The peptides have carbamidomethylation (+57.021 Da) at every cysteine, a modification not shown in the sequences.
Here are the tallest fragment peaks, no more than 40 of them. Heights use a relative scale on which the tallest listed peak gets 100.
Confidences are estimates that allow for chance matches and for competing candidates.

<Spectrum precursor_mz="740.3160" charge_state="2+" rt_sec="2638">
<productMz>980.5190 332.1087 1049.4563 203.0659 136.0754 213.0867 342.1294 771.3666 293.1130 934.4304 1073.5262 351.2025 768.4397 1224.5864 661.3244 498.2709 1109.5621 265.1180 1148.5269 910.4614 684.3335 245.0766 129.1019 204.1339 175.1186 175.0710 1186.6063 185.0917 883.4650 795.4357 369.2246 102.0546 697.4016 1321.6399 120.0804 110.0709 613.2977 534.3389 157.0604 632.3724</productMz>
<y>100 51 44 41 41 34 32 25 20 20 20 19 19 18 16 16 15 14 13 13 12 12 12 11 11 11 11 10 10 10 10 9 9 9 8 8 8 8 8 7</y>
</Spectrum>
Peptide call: SDEVDYSADFFGK, 99%
Modified residues: none | Chemical formula: C66H90N14O25 | Monoisotopic mass: 1478.6202 Da | Error: -1.8 ppm | Share of listed intensity explained: 46% | Cleavages seen: 10 of 12 | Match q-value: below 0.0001 | Protein: Asparagine--tRNA ligase (asnS, A0A0S3UIV4) | Taxon: Prevotella intermedia
Ions assigned:
102.0546 E immonium
120.0804 F immonium
129.1019 y1-H2O
136.0754 Y immonium
175.0710 a2
203.0659 b2
204.1339 y2
245.0766 internal-DE
332.1087 b3
351.2025 y3
498.2709 y4
613.2977 y5
684.3335 y6
771.3666 y7
934.4304 y8
1049.4563 y9
1148.5269 y10
Looks chimeric with: ASPDEPDAYFLVR [z=2] - y1 175.1186, y4 534.3389, y5 697.4016, y6 768.4397, y7 883.4650, y8 980.5190, y9 1109.5621, y10 1224.5864, y11 1321.6399

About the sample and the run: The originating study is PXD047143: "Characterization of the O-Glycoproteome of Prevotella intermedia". In terms of species, the sample is from Prevotella intermedia ATCC 25611 = DSM 20706. Protein cleavage by trypsin. MS used: Orbitrap Fusion Lumos.